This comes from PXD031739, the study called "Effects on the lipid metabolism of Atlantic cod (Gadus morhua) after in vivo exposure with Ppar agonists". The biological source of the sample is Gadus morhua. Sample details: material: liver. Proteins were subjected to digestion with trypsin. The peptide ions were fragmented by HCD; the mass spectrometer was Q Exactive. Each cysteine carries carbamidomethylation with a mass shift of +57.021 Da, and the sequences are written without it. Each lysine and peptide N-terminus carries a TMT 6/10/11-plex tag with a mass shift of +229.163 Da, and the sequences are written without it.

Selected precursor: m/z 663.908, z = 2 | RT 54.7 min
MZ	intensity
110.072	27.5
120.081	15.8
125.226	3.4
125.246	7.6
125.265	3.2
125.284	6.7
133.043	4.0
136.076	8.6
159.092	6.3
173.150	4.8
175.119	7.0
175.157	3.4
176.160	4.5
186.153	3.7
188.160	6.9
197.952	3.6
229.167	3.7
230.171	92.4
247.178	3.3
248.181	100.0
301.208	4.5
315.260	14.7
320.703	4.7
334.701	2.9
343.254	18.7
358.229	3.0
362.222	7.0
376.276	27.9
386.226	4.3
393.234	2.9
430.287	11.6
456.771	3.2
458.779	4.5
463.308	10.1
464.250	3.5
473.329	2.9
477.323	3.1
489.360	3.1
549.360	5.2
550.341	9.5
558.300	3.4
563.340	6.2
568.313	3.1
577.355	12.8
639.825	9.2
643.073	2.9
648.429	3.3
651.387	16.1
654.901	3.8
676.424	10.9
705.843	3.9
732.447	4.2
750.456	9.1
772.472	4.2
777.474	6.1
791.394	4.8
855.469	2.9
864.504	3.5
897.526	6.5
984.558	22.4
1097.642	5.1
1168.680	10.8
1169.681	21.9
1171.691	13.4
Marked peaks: 376.276 = y1 +K, 463.308 = y2 +S, 550.341 = y3 +S, 651.387 = y4 +T, 750.456 = y5 +V, 897.526 = y6 +F, 984.558 = y7 +S, 343.254 = b1 +I, 430.287 = b2 +S, 577.355 = b3 +F, 676.424 = b4 +V, 777.474 = b5 +T, 864.504 = b6 +S, 732.447 = y5-H2O, 315.260 = a1, 549.360 = a3, 648.429 = a4, 654.901 = p-H2O 2+, 120.081 = imm. F, 230.171 = tag ion
Peptide: ISFVTSSK
Est. probability: 99%
Competing matches: n/a
Modifications: only the fixed ones
Share of listed intensity explained: 47%
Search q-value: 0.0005
Organism: Gadus morhua